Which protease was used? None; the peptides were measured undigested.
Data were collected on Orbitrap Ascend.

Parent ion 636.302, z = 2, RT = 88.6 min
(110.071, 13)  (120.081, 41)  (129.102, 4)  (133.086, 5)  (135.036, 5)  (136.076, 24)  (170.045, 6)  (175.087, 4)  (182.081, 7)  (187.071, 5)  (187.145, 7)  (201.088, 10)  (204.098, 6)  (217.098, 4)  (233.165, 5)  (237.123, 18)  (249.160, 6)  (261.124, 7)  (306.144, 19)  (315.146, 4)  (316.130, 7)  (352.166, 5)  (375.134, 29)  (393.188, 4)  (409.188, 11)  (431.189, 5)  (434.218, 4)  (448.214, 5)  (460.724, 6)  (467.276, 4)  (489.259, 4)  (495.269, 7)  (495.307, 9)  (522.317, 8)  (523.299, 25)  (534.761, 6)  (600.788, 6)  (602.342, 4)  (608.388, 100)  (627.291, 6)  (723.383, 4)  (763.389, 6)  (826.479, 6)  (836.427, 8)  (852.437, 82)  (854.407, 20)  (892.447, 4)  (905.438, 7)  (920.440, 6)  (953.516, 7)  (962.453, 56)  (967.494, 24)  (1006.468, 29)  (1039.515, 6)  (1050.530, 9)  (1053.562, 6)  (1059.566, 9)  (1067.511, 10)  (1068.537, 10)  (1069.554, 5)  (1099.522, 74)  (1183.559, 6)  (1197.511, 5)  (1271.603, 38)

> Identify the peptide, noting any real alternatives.
ATHGSRFYFW
P(correct): 99%

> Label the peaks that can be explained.
110.07 -> immonium H, 120.08 -> immonium F, 136.08 -> immonium Y, 352.17 -> y2, 460.72 -> b8^2, 600.79 -> y9^2, 627.29 -> precursor-H2O^2, 892.45 -> a8, 905.44 -> y6, 920.44 -> b8, 962.45 -> y7, 1039.52 -> a9, 1067.51 -> b9, 1099.52 -> y8, 1271.60 -> precursor

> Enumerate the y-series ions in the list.
y2, y6, y7, y8 and y9.

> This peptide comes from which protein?
NADH dehydrogenase [ubiquinone] 1 alpha subcomplex subunit 8 (NDUFA8, P51970), residues 161 to 170.